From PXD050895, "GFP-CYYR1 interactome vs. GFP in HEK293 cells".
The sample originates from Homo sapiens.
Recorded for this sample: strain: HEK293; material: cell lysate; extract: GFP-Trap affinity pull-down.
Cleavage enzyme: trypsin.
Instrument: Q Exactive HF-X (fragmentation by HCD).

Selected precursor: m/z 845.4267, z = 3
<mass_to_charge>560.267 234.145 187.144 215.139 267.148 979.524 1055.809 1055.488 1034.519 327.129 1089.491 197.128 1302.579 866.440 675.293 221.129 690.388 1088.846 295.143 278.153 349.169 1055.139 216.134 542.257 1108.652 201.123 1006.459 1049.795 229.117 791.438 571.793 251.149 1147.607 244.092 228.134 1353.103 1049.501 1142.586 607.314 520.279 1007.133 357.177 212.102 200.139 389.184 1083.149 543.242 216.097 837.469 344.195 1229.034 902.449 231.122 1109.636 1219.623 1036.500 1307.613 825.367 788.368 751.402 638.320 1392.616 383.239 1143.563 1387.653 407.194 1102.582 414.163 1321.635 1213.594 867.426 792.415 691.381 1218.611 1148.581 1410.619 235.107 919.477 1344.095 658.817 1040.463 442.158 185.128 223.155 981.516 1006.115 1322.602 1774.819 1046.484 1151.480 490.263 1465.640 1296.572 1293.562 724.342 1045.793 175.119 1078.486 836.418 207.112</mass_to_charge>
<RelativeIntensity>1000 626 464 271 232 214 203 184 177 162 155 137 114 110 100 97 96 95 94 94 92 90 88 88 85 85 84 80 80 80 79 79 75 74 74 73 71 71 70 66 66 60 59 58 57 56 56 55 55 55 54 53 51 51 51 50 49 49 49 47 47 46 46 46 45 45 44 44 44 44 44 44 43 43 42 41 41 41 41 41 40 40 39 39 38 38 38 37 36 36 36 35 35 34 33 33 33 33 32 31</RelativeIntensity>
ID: AATTGHVIDIYACALDQTGLLEMK
Estimated confidence: secure, 99%
Mods: none; Formula: C110H180N28O36S2; Monoisotopic mass: 2533.2556 Da; Bonds covered: 15 of 23; Protein: Protein transport protein Sec23A (SEC23A, Q15436); Protein positions: 338-361; Organism: Homo sapiens; Neutral mass: 2533.258 Da
What each peak is:
- y2, 278.153
- y3, 407.194
- y4, 520.279
- y6, 690.388
- y7, 791.438
- y8, 919.477
- y9, 1034.519
- y10, 1147.607
- y12, 1321.635
- b7, 638.320
- b8, 751.402
- b9, 866.440
- b10, 979.524
- b10^2, 490.263
- b11, 1142.586
- b11^2, 571.793
- b12^2, 607.314
- b13^2, 658.817
- b14, 1387.653
- y3-H2O, 389.184
- y8-NH3, 902.449
- a3, 216.134